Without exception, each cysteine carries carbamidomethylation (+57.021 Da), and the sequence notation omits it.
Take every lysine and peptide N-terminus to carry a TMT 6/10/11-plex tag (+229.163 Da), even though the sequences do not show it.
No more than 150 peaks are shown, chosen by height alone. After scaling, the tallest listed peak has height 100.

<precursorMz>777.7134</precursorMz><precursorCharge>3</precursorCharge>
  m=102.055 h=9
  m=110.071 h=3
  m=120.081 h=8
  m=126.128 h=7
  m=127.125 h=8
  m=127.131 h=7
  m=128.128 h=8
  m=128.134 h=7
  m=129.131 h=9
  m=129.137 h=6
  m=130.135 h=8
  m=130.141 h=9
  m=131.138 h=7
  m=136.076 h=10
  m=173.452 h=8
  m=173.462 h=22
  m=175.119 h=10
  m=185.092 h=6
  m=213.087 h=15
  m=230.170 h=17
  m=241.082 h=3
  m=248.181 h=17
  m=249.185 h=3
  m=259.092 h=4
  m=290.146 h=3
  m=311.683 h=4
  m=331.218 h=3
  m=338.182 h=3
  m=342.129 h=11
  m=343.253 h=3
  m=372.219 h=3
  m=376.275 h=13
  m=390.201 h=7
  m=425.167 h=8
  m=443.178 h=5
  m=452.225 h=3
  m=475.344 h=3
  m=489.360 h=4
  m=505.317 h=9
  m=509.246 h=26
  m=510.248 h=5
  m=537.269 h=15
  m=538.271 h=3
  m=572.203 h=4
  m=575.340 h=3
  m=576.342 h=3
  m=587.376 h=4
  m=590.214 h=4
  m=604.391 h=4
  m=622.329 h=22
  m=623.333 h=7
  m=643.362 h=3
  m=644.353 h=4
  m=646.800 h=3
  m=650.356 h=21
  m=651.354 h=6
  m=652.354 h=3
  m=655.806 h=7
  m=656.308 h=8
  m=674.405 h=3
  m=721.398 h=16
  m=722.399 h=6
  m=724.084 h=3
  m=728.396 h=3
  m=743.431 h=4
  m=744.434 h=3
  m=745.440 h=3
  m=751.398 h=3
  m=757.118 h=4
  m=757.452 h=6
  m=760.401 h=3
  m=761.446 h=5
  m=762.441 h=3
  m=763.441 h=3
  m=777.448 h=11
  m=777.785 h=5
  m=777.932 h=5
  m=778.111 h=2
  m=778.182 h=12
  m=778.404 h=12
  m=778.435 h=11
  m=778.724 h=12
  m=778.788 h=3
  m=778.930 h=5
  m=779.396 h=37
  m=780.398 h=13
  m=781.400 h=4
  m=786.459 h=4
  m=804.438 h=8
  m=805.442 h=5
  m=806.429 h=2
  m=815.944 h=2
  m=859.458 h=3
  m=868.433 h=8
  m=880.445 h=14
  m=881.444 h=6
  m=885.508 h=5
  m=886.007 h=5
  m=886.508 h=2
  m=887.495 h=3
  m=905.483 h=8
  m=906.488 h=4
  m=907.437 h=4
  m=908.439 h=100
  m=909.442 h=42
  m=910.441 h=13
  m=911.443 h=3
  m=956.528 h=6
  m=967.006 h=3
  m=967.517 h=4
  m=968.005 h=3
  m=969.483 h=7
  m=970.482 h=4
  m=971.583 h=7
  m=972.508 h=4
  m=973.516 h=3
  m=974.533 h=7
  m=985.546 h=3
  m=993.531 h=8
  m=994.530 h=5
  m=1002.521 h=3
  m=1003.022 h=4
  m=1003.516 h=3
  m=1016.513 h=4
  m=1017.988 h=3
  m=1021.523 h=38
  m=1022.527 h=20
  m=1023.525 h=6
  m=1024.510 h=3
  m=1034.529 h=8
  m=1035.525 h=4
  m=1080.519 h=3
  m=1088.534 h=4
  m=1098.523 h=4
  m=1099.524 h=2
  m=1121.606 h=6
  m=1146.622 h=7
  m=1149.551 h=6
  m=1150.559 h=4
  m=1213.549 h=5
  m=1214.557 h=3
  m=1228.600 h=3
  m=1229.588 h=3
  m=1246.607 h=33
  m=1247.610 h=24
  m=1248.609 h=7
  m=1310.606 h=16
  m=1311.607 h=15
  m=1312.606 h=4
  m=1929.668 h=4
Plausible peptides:
1) CFIEEIPDETM(ox)VIGNYR | 0.99
PTMs: oxidation on M11
Molecular formula: C99[13C]4H160N23[15N]O33S2
Precursor mass error: +2.5 ppm
Explained intensity: 69%
Observed mass: 2330.118 Da
Fragment annotation: 175.12 y1 +R, 338.18 y2 +Y, 452.23 y3 +N, 509.25 y4 +G, 622.33 y5 +I, 721.40 y6 +V, 868.43 y7 +M(ox), 969.48 y8 +T, 1098.52 y9 +E, 1213.55 y10 +D, 1310.61 y11 +P, 655.81 y11²⁺, 390.20 b1 +C, 537.27 b2 +F, 650.36 b3 +I, 779.40 b4 +E, 908.44 b5 +E, 1021.52 b6 +I, 804.44 y7-CH4SO, 905.48 y8-CH4SO, 1034.53 y9-CH4SO, 1080.52 y9-H2O, 1149.55 y10-CH4SO, 1246.61 y11-CH4SO, 646.80 y11-H2O²⁺, 751.40 a4, 880.45 a5, 993.53 a6, 185.09 int(PD-CO), 213.09 int(PD), 241.08 int(EE-H2O), 259.09 int(EE), 342.13 int(PDE), 443.18 int(PDET), 590.21 int(PDETM(ox)), 102.06 Imm-E, 120.08 Imm-F, 136.08 Imm-Y, 230.17 intact tag, 126.13 tag reporter, 127.13 tag reporter, 127.13 tag reporter, 128.13 tag reporter, 128.13 tag reporter, 129.13 tag reporter, 129.14 tag reporter, 130.14 tag reporter, 130.14 tag reporter, 131.14 tag reporter, 510.25 y4 M+1, 538.27 b2 M+1, 623.33 y5 M+1, 651.35 b3 M+1, 652.35 b3 M+2, 656.31 y11²⁺ M+1, 722.40 y6 M+1, 780.40 b4 M+1, 781.40 b4 M+2, 805.44 y7-CH4SO M+1, 881.44 a5 M+1, 906.49 y8-CH4SO M+1, 909.44 b5 M+1, 910.44 b5 M+2, 911.44 b5 M+3, 970.48 y8 M+1, 994.53 a6 M+1, 1022.53 b6 M+1, 1023.53 b6 M+2, 1035.53 y9-CH4SO M+1, 1099.52 y9 M+1, 1150.56 y10-CH4SO M+1, 1214.56 y10 M+1, 1247.61 y11-CH4SO M+1, 1248.61 y11-CH4SO M+2, 1311.61 y11 M+1, 1312.61 y11 M+2
Likely co-fragmented peptide: LQSLDTSFLEQGDVTTPTSEQVEK, 4+, precursor 778.41. Ions: 376.28 y1, 505.32 y2, 604.39 y3, 786.46 b5, 974.53 b7, 1121.61 b8, 1146.62 y8

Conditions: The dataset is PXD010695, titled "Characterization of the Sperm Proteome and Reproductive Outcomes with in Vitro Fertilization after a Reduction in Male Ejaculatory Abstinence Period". organism=Homo sapiens. Sperm proteins digested with trypsin; label-free LC-MS/MS proteomics and analysis of lysine modifications (trimethyl, butyryl, propionyl, malonyl). Recorded for this sample: material: sperm from semen; clinical group: normal. Digest: trypsin. MS/MS on Orbitrap Fusion, fragmentation by HCD.